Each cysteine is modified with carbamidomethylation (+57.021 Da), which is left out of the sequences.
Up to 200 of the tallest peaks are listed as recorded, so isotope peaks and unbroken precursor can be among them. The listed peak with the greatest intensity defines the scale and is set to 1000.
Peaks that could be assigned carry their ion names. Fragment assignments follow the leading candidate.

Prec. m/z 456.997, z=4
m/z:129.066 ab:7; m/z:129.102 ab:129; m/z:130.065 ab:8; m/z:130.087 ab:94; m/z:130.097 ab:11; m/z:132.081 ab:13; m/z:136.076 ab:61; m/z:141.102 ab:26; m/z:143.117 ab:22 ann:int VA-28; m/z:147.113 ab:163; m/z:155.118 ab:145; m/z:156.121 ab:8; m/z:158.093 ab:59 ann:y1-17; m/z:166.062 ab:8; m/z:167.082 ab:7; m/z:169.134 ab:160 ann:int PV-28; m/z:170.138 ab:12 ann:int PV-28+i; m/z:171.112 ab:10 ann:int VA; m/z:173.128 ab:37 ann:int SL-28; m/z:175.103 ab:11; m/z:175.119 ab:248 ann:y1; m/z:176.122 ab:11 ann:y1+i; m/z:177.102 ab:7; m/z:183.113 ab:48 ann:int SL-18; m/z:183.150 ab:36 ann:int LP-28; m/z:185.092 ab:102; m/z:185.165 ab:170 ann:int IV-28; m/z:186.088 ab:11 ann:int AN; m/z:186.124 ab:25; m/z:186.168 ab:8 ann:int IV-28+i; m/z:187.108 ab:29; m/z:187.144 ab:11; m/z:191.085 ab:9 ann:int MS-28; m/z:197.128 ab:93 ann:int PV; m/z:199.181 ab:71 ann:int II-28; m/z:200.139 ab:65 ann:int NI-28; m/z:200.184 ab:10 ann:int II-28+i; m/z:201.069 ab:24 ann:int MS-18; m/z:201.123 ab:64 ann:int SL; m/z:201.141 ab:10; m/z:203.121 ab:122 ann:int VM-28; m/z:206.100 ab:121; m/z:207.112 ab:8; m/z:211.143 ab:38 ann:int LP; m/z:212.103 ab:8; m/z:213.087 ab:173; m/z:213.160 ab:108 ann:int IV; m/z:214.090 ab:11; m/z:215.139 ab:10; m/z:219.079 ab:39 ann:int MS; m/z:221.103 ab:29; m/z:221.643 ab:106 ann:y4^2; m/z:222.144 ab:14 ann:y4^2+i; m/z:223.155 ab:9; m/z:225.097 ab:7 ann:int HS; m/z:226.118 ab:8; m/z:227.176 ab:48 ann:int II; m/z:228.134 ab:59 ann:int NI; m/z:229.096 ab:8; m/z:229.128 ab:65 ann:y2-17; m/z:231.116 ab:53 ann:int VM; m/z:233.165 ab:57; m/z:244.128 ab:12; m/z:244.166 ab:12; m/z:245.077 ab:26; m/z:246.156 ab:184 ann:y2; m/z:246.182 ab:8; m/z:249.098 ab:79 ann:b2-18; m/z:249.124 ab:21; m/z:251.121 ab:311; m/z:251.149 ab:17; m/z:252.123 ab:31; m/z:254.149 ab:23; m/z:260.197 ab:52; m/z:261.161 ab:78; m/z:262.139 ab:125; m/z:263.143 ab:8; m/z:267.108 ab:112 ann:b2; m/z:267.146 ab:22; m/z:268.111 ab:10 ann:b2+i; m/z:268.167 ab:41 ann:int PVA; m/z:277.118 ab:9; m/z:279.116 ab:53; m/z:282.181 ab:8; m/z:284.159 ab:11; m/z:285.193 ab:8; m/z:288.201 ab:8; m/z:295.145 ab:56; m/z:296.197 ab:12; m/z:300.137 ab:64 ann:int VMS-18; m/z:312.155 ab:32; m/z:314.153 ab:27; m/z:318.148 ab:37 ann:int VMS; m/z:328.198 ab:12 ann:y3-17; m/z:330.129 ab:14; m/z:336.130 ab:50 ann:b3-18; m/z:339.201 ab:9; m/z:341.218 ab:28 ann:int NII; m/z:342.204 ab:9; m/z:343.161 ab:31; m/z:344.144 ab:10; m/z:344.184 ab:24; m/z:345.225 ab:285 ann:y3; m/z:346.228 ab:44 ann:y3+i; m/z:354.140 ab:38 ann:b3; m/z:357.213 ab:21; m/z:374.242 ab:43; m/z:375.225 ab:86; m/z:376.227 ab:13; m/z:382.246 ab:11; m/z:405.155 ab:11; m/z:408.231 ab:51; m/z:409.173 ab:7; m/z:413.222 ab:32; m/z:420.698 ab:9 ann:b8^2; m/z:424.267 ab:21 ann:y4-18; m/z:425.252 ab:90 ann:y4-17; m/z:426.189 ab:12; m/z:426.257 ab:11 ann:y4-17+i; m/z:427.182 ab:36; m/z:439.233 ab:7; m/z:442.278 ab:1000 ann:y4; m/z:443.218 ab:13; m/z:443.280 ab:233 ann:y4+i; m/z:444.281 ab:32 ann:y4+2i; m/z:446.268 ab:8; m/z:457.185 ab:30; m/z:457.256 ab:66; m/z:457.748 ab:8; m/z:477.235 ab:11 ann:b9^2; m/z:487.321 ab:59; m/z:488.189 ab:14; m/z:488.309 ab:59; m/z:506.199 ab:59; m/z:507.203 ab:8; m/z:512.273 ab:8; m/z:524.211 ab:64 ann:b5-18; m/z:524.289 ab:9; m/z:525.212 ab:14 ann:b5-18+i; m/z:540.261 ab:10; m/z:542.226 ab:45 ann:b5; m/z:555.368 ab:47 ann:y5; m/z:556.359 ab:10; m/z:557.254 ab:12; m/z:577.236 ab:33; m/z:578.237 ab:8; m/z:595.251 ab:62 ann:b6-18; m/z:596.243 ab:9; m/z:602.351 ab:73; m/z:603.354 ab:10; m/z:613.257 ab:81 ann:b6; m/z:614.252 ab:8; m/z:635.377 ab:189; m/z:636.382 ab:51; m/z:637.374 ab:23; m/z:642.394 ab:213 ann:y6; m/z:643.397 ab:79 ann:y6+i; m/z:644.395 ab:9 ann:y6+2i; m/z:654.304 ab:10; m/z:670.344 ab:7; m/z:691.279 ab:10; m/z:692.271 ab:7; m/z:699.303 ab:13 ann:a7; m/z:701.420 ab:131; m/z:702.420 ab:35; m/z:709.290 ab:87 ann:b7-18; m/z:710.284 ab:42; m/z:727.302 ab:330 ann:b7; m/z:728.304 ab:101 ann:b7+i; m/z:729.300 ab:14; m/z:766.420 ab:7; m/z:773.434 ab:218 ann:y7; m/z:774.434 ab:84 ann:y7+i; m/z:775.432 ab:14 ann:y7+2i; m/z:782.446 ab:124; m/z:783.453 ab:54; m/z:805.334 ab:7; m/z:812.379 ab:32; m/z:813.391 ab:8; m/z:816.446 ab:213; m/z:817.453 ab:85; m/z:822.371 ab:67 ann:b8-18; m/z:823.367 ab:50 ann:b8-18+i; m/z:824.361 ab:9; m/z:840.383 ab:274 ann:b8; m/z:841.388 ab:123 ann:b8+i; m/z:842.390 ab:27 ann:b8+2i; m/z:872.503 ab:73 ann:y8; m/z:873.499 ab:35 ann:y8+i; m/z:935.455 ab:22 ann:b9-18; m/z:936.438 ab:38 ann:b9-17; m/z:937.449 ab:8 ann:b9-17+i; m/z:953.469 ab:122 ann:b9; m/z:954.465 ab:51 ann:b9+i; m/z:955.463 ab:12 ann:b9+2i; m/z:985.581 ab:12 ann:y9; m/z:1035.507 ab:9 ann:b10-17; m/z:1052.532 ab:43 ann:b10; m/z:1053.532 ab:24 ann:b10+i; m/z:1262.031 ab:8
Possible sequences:
- EHSSTANIIVMSLPVAR (confidence 99%)
PTMs: none | Backbone bonds with an ion: 14 of 16 | Source protein: Solute carrier family 12 member 2 (SLC12A2, P55011) | Position in protein: 1158-1174 | Residues the ladder does not order: E1-H2, S4-T5

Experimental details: Source species: Homo sapiens. Sample details: material: cell line; strain: OVCAR5. Proteolysis: trypsin. Fragmentation: HCD.